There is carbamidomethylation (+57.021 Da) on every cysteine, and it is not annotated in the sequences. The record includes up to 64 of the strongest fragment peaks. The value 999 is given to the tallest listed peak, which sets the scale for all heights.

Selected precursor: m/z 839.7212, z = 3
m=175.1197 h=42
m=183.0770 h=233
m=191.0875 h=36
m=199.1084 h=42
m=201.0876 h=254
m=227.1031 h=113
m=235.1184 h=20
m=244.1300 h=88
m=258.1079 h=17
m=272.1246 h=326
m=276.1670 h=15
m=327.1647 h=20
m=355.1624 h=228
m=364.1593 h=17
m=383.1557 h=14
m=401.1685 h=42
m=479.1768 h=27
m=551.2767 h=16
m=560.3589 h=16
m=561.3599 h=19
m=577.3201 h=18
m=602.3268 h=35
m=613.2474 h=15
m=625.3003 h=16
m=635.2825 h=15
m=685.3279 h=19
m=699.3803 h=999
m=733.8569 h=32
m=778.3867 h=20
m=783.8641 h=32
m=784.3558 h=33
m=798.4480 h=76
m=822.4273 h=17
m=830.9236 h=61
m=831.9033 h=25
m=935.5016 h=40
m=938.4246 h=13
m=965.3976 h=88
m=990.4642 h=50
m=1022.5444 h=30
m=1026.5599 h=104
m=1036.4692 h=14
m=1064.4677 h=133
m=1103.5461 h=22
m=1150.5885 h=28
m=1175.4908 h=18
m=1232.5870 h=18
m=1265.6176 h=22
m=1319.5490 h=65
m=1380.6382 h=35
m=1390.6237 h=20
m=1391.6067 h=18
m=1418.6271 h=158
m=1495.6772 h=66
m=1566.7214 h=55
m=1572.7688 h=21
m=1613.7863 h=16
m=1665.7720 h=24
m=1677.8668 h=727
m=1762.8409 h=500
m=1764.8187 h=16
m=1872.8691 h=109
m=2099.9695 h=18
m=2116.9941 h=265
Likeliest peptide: [Acetyl]-SAAEPEQPVADDDQSHVPPQTTR, firm
Precursor error: +0.1 ppm
Explained intensity: 66%
Cleavages seen: 17 of 22
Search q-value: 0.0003
Protein: Transcriptional regulatory protein pdtaR (pdtaR, A0ABY3Z930)
Residues: 2-24
Measured neutral mass: 2516.142 Da
Stretches of unproven order: S1-A2, P5-Q7, P19-T21
Ion assignments: 699.3803 = y6 | 1762.8409 = y16 | 272.1246 = b3 | 2116.9941 = y19 | 201.0876 = b2 | 183.0770 = b2-H2O | 355.1624 = PEQ internal | 227.1031 = EP internal | 1872.8691 = y17-H2O | 244.1300 = a3 | 798.4480 = y7 | 1495.6772 = y13 | 1566.7214 = y14 | 175.1197 = y1 | 401.1685 = b4 | 199.1084 = EP-CO internal | 935.5016 = y8 | 602.3268 = y5 | 1380.6382 = y12 | 783.8641 = y14²⁺ | 1022.5444 = y9 | 1150.5885 = y10 | 1665.7720 = y15 | 1265.6176 = y11 | 327.1647 = PQT internal | 2099.9695 = y19-NH3 | 258.1079 = EQ internal | 613.2474 = PVADDD internal | 276.1670 = y2 | 383.1557 = b4-H2O

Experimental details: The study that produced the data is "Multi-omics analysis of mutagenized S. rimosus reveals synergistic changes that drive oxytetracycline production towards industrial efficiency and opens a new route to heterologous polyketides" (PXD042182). Sample source (organism): Streptomyces rimosus subsp. rimosus. Recorded for this sample: material: cells. The protease here was trypsin. Spectrometer: Q Exactive HF. The software merged each recognised isotope cluster into one peak at charge 1.